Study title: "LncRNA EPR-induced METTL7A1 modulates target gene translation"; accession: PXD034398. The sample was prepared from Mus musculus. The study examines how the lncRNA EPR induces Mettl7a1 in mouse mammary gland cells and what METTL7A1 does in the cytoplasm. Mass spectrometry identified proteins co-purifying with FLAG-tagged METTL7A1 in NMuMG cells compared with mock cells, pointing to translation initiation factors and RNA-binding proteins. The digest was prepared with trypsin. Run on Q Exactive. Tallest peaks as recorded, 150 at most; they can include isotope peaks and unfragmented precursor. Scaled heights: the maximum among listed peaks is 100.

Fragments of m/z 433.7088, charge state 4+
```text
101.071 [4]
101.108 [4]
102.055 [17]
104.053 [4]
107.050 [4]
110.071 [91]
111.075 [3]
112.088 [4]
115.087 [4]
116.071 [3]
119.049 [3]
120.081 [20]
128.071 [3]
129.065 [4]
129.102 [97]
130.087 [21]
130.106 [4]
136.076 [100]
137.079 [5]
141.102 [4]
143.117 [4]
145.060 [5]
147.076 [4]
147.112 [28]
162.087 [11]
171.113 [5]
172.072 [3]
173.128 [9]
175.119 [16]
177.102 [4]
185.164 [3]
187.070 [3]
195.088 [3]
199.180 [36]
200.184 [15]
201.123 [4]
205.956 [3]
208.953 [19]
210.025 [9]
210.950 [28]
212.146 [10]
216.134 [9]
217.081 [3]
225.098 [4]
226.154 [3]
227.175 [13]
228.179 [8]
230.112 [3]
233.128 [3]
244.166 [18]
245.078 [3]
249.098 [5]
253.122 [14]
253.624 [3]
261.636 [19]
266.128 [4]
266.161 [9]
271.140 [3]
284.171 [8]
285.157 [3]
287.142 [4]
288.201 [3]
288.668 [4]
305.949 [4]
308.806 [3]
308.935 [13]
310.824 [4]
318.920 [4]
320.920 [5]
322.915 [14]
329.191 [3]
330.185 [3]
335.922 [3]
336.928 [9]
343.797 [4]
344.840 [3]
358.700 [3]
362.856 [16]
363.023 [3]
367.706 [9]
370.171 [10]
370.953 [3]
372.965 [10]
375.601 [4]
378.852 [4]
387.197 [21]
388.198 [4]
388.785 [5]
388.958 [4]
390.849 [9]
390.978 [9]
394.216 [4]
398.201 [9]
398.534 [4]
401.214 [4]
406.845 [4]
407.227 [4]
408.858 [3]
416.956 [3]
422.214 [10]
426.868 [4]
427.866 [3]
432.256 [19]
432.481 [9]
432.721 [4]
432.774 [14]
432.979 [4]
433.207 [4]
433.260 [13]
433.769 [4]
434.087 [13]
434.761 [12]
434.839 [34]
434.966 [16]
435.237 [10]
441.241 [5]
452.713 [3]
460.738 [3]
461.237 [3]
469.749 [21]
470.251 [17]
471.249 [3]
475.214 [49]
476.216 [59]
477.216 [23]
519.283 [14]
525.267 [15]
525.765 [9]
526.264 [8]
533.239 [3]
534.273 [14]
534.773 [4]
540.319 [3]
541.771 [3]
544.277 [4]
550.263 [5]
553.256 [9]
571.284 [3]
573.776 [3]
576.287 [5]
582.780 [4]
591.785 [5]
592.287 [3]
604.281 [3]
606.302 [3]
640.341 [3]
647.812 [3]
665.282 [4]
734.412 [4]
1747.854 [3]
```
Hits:
1) SKGNYDEGFGHKQHK (confident)
Modified residues: none | Calculated mass: 1730.8125 Da | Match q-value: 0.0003 | Order taken from the database: S1-K2, G3-N4, G10-H11, K12-Q13
Ion assignments:
y1+ 147.112
y2+ 284.171
y4+ 540.319
y6+ 734.412
y6++ 367.706
y7++ 441.241
y8++ 469.749
y9++ 534.273
y10++ 591.785
b2+ 216.134
b4+ 387.197
b5+ 550.263
b6+ 665.282
y1-H2O+ 129.102
y1-NH3+ 130.087
y2-H2O+ 266.161
y3-H2O+ 394.216
y8-NH3++ 461.237
y9-H2O++ 525.267
y10-H2O++ 582.780
b4-NH3+ 370.171
b5-NH3+ 533.239
int. FGHK 470.251
imm(Q) 101.071
imm(K) 101.108
imm(E) 102.055
imm(H) 110.071
imm(F) 120.081
imm(Y) 136.076
imm(H) isotope 111.075
y1-H2O+ isotope 130.106
imm(Y) isotope 137.079
b4+ isotope 388.198
y9-H2O++ isotope 525.765
y9-H2O++ 2nd isotope 526.264
y9++ isotope 534.773
y10++ isotope 592.287